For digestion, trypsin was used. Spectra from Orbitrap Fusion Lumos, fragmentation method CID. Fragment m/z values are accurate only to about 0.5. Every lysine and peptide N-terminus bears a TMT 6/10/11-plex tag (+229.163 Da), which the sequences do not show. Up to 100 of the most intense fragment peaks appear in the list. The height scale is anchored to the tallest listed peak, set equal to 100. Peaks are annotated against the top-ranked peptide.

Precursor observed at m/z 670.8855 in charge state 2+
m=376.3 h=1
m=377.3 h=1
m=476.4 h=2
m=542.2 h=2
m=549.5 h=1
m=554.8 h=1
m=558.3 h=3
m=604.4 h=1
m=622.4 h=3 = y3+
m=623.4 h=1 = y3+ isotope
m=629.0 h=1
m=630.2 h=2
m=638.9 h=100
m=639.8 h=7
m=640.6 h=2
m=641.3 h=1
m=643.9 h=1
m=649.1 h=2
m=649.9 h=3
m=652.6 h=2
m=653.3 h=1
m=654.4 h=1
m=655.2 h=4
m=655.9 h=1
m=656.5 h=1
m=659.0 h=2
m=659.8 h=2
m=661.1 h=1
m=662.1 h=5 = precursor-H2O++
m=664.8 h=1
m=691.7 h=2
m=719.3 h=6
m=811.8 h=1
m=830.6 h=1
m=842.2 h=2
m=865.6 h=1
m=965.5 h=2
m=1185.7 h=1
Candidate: FVQDM[Oxidation]VK
Match confidence: 90%
Next best: none
Modifications: oxidation on M5
Elemental formula: C55[13C]8H103N11[15N]2O16S
Calculated monoisotopic mass: 1339.7576 Da
Intensity explained: 5%
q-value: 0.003